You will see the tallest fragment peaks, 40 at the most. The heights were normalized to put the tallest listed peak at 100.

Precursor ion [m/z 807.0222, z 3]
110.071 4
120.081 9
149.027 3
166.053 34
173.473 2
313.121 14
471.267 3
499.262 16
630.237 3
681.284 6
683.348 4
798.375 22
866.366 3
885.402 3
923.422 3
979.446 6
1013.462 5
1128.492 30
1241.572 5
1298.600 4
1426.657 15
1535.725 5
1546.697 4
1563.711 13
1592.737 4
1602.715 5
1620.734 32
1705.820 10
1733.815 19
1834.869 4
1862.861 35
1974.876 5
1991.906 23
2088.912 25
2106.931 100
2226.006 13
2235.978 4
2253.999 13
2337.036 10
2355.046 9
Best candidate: DRNLPSDSQDLGQHGLEEDFM[+15.9949]
Conf.: very high, 99%
Mods: oxidation on M21
Elemental formula: C99H151N29O40S
Error: +2.2 ppm
Backbone bonds with an ion: 16 of 20
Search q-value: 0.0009
Protein: Serglycin (SRGN, P10124)
Taxon: Homo sapiens
Neutral mass: 2418.045 Da
Order not fixed by the main ion series: D1-L4, P5-S6
Ions assigned:
110.071 4 imm H
120.081 9 imm F
149.027 3 ?
166.053 34 y1
173.473 2 ?
313.121 14 y2
471.267 3 a4
499.262 16 b4
630.237 3 int PSDSQD
681.284 6 ?
683.348 4 b6
798.375 22 b7
866.366 3 ?
885.402 3 b8
923.422 3 b17-NH3++
979.446 6 ?
1013.462 5 b9
1128.492 30 b10
1241.572 5 b11
1298.600 4 b12
1426.657 15 b13
1535.725 5 a14
1546.697 4 b14-NH3
1563.711 13 b14
1592.737 4 a15
1602.715 5 b15-H2O
1620.734 32 b15
1705.820 10 a16
1733.815 19 b16
1834.869 4 a17
1862.861 35 b17
1974.876 5 b18-NH3
1991.906 23 b18
2088.912 25 b19-H2O
2106.931 100 b19
2226.006 13 a20
2235.978 4 b20-H2O
2253.999 13 b20
2337.036 10 ?
2355.046 9 ?

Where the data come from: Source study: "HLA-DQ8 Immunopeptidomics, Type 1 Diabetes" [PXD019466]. The biological material was derived from Homo sapiens. The sample: material: B lymphoblastoid cells (EBV-transformed), HLA-DQ8 immunopurified peptides; extract: anti-HLA-DQ immunoaffinity, acid elution. Prep note: protease digestion skipped. Mass spectrometer used: Orbitrap Fusion.